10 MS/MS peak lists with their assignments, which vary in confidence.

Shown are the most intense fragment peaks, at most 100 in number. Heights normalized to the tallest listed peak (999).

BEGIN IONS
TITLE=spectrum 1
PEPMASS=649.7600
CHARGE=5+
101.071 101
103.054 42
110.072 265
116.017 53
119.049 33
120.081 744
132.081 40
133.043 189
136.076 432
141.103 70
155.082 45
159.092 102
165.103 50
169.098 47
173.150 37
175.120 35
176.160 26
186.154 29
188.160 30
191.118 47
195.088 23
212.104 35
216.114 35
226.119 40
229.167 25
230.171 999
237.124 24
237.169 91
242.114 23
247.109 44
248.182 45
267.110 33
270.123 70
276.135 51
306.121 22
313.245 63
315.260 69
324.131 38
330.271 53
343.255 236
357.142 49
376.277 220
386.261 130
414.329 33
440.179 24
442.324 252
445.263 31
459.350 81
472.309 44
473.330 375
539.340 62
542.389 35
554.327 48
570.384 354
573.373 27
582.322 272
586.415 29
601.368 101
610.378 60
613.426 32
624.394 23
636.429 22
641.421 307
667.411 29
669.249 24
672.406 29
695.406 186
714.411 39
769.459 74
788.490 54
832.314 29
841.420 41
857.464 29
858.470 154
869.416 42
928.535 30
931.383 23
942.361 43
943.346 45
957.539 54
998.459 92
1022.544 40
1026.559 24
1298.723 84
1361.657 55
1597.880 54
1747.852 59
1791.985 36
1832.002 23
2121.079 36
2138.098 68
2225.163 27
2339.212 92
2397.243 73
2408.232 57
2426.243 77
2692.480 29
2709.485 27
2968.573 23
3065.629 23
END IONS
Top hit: [TMT6plex]-TNHIYVSSDDIK[TMT6plex]ETGYTYILPK[TMT6plex]
Certainty: 0.90
Peak labels:
110.072: immonium H
136.076: immonium Y
230.171: intact tag
237.169: y2 2+
376.277: y1
445.263: b2
473.330: y2
554.327: a3
582.322: b3
586.415: y3
667.411: a4
695.406: b4
858.470: b5
957.539: b6
1022.544: b14-H2O 2+
1026.559: b7-H2O
1361.657: b10
1832.002: b12

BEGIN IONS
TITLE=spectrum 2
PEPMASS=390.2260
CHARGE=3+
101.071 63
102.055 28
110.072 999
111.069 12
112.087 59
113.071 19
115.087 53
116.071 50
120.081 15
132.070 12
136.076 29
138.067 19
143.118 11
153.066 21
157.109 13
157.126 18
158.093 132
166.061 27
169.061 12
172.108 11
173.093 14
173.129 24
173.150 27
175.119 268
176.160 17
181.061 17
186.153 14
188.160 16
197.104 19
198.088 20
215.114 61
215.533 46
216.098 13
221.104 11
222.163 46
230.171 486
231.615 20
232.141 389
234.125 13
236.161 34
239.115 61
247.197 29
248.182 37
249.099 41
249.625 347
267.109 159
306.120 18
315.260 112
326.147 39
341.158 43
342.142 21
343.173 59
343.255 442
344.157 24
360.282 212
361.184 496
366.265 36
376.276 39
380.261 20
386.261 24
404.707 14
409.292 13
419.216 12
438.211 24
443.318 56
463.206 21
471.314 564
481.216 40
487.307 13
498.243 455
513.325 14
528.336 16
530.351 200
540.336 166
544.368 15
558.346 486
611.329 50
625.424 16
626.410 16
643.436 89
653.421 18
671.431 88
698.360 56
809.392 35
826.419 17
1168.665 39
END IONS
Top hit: [TMT6plex]-LQSLHEGR
Certainty: 0.99
Peak labels:
101.071: immonium Q
102.055: immonium E
110.072: immonium H
112.087: immonium R-NH3
157.109: y1-H2O
158.093: y1-NH3
175.119: y1
198.088: int(QS-H2O)
215.114: y2-NH3
216.098: int(QS)
230.171: intact tag
232.141: y2
239.115: int(HE-CO)
249.099: int(HE-H2O)
249.625: y4 2+
267.109: int(HE)
315.260: a1
343.173: y3-H2O
343.255: b1
344.157: y3-NH3
361.184: y3
404.707: y7-H2O 2+
443.318: a2
471.314: b2
481.216: y4-NH3
498.243: y4
530.351: a3
540.336: b3-H2O
558.346: b3
611.329: y5
643.436: a4
653.421: b4-H2O
671.431: b4
698.360: y6
809.392: y7-NH3
826.419: y7
1168.665: parent

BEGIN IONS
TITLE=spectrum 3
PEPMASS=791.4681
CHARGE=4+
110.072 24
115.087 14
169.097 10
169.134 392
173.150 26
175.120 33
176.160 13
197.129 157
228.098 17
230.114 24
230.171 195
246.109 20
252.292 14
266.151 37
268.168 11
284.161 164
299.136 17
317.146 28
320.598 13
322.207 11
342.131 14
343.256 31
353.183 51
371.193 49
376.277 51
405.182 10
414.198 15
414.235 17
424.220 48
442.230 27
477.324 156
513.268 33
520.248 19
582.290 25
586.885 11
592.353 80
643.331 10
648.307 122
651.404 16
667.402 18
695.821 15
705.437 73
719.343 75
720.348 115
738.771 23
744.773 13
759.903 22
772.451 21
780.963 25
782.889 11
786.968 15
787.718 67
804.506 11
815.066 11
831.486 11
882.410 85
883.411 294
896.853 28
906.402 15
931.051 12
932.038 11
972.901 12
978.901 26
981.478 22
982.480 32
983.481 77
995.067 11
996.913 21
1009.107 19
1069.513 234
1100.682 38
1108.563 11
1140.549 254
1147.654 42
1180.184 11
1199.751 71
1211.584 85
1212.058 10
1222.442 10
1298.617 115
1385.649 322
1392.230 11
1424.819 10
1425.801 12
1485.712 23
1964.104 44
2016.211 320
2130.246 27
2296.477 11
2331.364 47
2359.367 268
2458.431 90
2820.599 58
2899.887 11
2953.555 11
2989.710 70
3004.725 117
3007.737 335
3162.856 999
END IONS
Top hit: [TMT6plex]-ITGK[TMT6plex]NQVTATK[TMT6plex]ADGGTQVIDTK[TMT6plex]
Certainty: 0.99
Peak labels:
230.171: intact tag
343.256: b1
376.277: y1
477.324: y2
592.353: y3
705.437: y4
786.968: parent-H2O 4+
804.506: y5
932.038: y14 2+
1100.682: b6
1147.654: y9
1180.184: b17 2+
1199.751: b7
1964.104: y15
2016.211: b13
2130.246: b15
2331.364: a17
2359.367: b17
2458.431: b18
2820.599: y21
3162.856: parent

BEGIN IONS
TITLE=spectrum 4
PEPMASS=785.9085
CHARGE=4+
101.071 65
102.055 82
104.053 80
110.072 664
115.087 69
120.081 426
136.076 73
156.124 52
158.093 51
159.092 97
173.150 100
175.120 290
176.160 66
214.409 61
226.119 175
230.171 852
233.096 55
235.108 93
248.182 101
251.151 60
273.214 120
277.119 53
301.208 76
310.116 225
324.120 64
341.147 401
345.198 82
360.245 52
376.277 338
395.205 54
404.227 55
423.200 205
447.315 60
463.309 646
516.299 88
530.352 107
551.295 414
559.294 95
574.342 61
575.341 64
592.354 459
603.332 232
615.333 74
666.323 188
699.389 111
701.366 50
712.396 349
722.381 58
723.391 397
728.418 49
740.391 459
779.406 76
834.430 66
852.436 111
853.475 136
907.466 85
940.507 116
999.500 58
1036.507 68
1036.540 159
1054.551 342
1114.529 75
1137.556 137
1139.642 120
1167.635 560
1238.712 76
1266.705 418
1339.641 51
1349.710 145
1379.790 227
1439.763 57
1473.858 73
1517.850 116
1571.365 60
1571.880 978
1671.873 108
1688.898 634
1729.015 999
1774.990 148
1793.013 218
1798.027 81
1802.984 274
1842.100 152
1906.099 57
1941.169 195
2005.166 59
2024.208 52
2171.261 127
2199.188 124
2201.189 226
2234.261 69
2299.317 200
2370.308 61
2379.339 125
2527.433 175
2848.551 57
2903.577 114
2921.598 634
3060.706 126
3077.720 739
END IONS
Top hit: [TMT6plex]-TANSHLSNLVLHGDIPQDFEMESK[TMT6plex]
Certainty: 0.99
Peak labels:
101.071: immonium Q
102.055: immonium E
104.053: immonium M
110.072: immonium H
120.081: immonium F
230.171: intact tag
310.116: int(HGD)
341.147: int(PQD)
376.277: y1
423.200: int(LHGD)
463.309: y2
516.299: b3
574.342: y3-H2O
575.341: a4
592.354: y3
603.332: b4
712.396: a5
722.381: b5-H2O
723.391: y4
740.391: b5
834.430: y5-H2O
852.436: y5
853.475: b6
940.507: b7
999.500: y6
1036.540: b8-H2O
1054.551: b8
1114.529: y7
1139.642: a9
1167.635: b9
1238.712: a10
1266.705: b10
1339.641: y9
1379.790: b11
1671.873: b14-NH3
1688.898: b14

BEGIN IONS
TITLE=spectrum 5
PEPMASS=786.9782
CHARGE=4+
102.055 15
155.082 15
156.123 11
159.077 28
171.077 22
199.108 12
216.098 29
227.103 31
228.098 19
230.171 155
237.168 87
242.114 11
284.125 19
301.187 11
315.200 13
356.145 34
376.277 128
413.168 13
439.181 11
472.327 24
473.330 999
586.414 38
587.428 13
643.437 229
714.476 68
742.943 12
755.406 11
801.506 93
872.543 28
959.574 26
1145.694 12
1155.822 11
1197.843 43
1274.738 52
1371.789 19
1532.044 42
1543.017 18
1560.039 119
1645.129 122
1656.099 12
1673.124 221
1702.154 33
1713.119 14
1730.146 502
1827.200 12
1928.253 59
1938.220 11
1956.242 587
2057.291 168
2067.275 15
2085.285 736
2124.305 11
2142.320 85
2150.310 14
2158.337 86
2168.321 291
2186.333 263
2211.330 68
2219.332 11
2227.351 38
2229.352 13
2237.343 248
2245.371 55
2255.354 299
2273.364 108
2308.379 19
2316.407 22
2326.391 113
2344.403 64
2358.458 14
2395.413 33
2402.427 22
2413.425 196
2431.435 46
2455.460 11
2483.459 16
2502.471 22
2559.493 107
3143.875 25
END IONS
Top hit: [TMT6plex]-K[TMT6plex]K[TMT6plex]PRPPPALGPEETSASAGLPK[TMT6plex]
Certainty: 0.99
Peak labels:
102.055: immonium E
155.082: int(GP)
159.077: int(SA)
199.108: int(PE-CO)
216.098: int(SAG)
227.103: int(PE)
230.171: intact tag
237.168: y2 2+
284.125: int(GPE)
356.145: int(PEE)
376.277: y1
413.168: int(GPEE)
473.330: y2
586.414: y3
587.428: b1
643.437: y4
714.476: y5
801.506: y6
872.543: y7
959.574: y8
1197.843: b4
1532.044: a8
1543.017: b8-NH3
1560.039: b8
1645.129: a9
1656.099: b9-NH3
1673.124: b9
1702.154: a10
1713.119: b10-NH3
1730.146: b10
1827.200: b11
1928.253: a12
1938.220: b12-H2O
1956.242: b12
2057.291: a13
2067.275: b13-H2O
2085.285: b13
2158.337: a14
2168.321: b14-H2O
2186.333: b14
2245.371: a15
2255.354: b15-H2O
2273.364: b15
2316.407: a16
2326.391: b16-H2O
2344.403: b16
2413.425: b17-H2O
2431.435: b17
2502.471: b18
2559.493: b19

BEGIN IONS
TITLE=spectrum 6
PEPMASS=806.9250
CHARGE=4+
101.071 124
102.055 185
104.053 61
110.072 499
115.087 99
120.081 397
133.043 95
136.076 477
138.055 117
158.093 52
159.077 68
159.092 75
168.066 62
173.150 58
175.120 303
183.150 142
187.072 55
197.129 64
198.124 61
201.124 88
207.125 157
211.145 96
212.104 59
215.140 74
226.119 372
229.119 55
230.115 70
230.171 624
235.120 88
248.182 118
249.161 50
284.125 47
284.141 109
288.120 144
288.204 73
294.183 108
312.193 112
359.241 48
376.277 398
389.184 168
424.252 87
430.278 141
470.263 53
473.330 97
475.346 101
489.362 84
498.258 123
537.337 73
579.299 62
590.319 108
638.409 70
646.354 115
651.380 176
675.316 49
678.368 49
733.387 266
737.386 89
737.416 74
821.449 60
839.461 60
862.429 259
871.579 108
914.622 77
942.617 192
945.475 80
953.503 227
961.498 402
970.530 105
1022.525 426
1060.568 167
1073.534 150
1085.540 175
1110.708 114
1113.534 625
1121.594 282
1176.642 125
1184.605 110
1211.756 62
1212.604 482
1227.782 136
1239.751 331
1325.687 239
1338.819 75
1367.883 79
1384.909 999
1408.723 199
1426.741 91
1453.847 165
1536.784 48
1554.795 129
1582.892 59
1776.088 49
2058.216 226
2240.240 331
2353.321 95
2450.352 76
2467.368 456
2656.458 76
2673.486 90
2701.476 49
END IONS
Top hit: [TMT6plex]-GHLNSTNC[Carbamidomethyl]VITQPLTGELVVESSEAAIR
Certainty: 0.99
Peak labels:
101.071: immonium Q
102.055: immonium E
110.072: immonium H
133.043: immonium C(cam)
158.093: y1-NH3
175.120: y1
230.171: intact tag
288.120: int(TGE)
288.204: y2
294.183: int(PLT-H2O)
312.193: int(PLT)
359.241: y3
424.252: b2
430.278: y4
498.258: int(PLTGE)
537.337: b3
646.354: y6
651.380: b4
733.387: y7
821.449: b6-H2O
839.461: b6
862.429: y8
953.503: b7
961.498: y9
1060.568: y10
1085.540: a8
1113.534: b8
1184.605: a9
1212.604: b9
1325.687: b10
1408.723: b11-H2O
1426.741: b11
1536.784: b12-H2O
1554.795: b12

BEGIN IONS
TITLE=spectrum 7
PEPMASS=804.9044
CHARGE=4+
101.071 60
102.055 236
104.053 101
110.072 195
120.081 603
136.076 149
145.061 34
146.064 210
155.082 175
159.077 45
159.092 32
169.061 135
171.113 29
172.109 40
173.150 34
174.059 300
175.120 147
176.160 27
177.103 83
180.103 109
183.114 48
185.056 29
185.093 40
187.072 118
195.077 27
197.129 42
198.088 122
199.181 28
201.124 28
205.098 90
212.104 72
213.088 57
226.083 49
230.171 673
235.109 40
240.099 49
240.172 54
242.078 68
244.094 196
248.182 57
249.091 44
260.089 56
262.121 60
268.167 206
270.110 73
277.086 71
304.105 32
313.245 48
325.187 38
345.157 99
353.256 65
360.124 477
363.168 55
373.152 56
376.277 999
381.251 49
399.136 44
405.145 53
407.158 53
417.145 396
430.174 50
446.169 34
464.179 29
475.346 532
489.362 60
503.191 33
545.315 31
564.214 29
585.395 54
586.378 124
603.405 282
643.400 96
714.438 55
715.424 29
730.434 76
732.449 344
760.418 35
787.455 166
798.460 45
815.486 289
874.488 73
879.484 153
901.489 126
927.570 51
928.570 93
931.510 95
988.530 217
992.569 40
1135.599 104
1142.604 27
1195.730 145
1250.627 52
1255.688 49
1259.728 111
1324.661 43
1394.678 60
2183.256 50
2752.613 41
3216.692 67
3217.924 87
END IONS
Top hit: [Acetyl]-MEGGFGSDFGGSGSGK[TMT6plex]LDPGLIM[Oxidation]EQVK[TMT6plex]
Certainty: 0.90
Peak labels:
101.071: immonium Q
102.055: immonium E
104.053: immonium M
120.081: immonium F
145.061: int(GS)
146.064: a1
155.082: int(PG)
159.077: int(EG-CO)
169.061: int(EG-H2O)
171.113: int(GL)
174.059: b1
177.103: int(GF-CO)
185.093: int(DP-CO)
187.072: int(EG)
205.098: int(GF)
213.088: int(DP)
226.083: int(EGG-H2O)
230.171: intact tag
242.078: int(GSD-H2O)
244.094: int(EGG)
249.091: int(M[Oxidation]E-CO)
260.089: int(GSD)
262.121: int(GGF)
268.167: int(PGL)
270.110: int(DPG)
277.086: int(M[Oxidation]E)
360.124: b3
376.277: y1
381.251: int(PGLI)
399.136: b4-H2O
405.145: int(M[Oxidation]EQ)
407.158: int(FGSD)
417.145: b4
475.346: y2
564.214: b5
585.395: y3-H2O
586.378: y3-NH3
603.405: y3
643.400: int(GK[TMT6plex]LD)
714.438: y4-H2O
715.424: y4-NH3
732.449: y4
815.486: y5-CH4SO
879.484: y5
928.570: y6-CH4SO
992.569: y6
1195.730: y9-CH4SO
1259.728: y9
2183.256: y18-CH4SO

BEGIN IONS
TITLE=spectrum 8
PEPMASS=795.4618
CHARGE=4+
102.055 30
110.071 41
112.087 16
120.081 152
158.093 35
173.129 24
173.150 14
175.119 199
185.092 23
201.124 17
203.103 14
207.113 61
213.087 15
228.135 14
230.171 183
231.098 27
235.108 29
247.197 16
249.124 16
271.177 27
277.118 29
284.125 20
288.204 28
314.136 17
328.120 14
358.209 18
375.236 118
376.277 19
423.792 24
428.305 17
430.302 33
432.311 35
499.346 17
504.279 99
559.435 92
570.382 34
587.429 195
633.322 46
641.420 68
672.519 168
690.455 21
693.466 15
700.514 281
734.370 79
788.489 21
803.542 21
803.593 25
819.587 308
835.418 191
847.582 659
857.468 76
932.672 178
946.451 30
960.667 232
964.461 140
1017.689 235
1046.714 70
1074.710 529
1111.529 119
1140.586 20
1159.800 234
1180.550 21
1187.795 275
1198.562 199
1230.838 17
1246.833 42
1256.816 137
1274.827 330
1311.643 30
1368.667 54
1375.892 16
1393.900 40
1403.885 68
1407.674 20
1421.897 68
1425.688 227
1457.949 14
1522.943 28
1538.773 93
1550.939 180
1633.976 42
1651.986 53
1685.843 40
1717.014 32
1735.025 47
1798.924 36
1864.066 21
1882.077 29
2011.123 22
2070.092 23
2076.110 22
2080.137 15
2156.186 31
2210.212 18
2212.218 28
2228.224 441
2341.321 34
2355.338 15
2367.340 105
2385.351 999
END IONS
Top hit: [TMT6plex]-IVITGDADIDHDQVLVQAIK[TMT6plex]EAK[TMT6plex]
Certainty: 0.60
Peak labels:
102.055: immonium E
110.071: immonium H
230.171: intact tag
376.277: y1
1046.714: y5
1457.949: y9
2228.224: b19-H2O

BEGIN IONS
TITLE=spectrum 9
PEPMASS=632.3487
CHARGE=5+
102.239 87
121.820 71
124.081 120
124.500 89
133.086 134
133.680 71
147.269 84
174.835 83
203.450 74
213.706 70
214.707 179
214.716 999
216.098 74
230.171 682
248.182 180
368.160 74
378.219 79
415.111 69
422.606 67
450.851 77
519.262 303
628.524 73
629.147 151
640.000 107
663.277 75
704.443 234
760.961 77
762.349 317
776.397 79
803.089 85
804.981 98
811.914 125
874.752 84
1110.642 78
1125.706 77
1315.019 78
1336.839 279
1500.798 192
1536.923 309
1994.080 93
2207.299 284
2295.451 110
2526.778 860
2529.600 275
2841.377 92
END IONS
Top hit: [TMT6plex]-SSDQDSTNK[TMT6plex]EAEAAGVK[TMT6plex]PAGVRPR
Certainty: 0.90
Peak labels:
230.171: intact tag
422.606: y10 3+
519.262: b3
704.443: y12 2+
762.349: b5
1336.839: y11
1536.923: y13

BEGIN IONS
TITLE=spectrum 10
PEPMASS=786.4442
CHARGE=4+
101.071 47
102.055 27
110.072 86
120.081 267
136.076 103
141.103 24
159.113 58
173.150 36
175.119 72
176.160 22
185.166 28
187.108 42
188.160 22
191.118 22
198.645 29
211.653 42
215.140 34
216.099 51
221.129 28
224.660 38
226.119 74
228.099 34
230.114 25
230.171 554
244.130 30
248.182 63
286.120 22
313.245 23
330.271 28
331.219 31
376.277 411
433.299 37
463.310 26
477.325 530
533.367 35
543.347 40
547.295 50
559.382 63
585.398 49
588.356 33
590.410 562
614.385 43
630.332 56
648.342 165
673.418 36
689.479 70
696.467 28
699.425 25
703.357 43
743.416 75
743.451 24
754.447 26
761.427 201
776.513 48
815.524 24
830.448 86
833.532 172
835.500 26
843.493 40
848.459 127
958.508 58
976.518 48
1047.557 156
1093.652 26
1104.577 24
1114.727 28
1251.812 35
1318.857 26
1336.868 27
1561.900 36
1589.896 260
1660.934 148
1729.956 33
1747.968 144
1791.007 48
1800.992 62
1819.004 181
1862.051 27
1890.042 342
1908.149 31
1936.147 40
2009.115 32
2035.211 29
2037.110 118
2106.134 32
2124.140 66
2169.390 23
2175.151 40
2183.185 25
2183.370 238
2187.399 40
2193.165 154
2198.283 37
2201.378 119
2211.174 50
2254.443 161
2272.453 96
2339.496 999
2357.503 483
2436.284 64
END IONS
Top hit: [TMT6plex]-TSETLSQAGQK[TMT6plex]ASAAFSSVGSVITK[TMT6plex]
Certainty: 0.99
Peak labels:
101.071: immonium Q
102.055: immonium E
120.081: immonium F
159.113: int(SV-CO)
187.108: int(SV)
215.140: int(TL)
216.099: int(SQ)
226.119: int(SVG-H2O)
230.114: int(ASA)
230.171: intact tag
244.130: int(SVG)
331.219: b1
376.277: y1
477.325: y2
543.347: int(GQK[TMT6plex])
547.295: b3
590.410: y3
614.385: int(AGQK[TMT6plex])
630.332: b4-H2O
648.342: b4
689.479: y4
743.416: b5-H2O
761.427: b5
776.513: y5
815.524: y6-H2O
830.448: b6-H2O
833.532: y6
848.459: b6
958.508: b7-H2O
976.518: b7
1047.557: b8
1104.577: b9
1561.900: a11
1589.896: b11
1660.934: b12
1729.956: b13-H2O
1747.968: b13
1791.007: a14
1800.992: b14-H2O
1819.004: b14
1862.051: a15
1890.042: b15
2009.115: a16
2037.110: b16
2106.134: b17-H2O
2124.140: b17
2183.185: a18
2193.165: b18-H2O
2211.174: b18
2436.284: b21-H2O

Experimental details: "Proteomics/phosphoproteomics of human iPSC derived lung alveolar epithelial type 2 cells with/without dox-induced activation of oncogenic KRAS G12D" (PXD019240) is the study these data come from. The biological material was derived from Homo sapiens. Peptides were generated by digestion with trypsin. Instrument: Q Exactive HF-X. Fragment m/z values are singly charged equivalents where a charge could be assigned, and as recorded otherwise.